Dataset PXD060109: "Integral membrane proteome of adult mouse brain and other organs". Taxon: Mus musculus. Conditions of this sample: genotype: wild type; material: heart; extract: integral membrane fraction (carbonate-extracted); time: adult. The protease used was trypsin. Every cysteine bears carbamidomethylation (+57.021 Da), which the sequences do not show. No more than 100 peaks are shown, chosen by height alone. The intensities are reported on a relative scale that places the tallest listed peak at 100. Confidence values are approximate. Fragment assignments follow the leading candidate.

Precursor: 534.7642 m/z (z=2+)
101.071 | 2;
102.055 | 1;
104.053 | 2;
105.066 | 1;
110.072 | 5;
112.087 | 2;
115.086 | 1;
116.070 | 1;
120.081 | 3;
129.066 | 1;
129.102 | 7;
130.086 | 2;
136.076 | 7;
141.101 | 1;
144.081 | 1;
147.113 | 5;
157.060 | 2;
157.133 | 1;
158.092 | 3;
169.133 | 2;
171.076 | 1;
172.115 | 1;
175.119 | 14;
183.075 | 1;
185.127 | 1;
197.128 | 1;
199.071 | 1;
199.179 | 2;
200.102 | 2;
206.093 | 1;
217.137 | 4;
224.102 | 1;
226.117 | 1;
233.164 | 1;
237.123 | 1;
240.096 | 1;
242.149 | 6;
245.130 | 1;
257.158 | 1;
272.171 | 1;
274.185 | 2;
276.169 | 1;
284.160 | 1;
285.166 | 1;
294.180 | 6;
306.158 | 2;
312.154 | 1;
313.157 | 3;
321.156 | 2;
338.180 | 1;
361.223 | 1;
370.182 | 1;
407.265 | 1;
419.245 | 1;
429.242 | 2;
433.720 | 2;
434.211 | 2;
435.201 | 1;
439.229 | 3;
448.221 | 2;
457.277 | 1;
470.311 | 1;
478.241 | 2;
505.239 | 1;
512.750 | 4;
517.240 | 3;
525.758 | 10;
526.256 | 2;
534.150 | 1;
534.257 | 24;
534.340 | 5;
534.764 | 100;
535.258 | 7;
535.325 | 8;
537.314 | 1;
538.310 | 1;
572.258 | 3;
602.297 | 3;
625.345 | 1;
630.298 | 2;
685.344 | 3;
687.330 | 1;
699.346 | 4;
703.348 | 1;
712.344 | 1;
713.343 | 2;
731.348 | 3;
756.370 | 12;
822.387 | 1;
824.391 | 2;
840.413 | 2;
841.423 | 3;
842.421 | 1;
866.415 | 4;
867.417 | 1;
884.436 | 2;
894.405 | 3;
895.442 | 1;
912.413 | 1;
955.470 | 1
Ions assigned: y_1 +R at 175.119, y_2 +Y at 338.180, y_3 +T at 439.229, y_4 +Y at 602.297, y_5 +P at 699.346, y_6 +G at 756.370, b_1 +(+27.99)-Q at 157.060, b_2 +R at 313.157, b_3 +G at 370.182, b_5 +PY at 630.298, b_6 +T at 731.348, b_7 +Y at 894.405, y_1-NH3 at 158.092, y_2-NH3 at 321.156, y_7-NH3 at 895.442, y_7-NH3(2+) at 448.221, b_6-H2O at 713.343, a_1 at 129.066, a_6 at 703.348, a_7 at 866.415, precursor-H2O(2+) at 525.758, precursor(2+) at 534.764, imm. Q at 101.071, imm. R-NH3 at 112.087, imm. Y at 136.076, precursor-H2O(2+) iso1 at 526.256, a_7 iso1 at 867.417
Peptide call: (+27.99)-QRGPYTYR
P(correct): 90%
PTMs: formylation on the N-terminus
Chemical formula: C47H69N15O14
Mass error: -0.9 ppm
Intensity explained: 53%
Bonds covered: 7 of 7
Protein: Platelet glycoprotein 4 (Cd36, Q08857)
Location: 87-94
Order taken from the database: none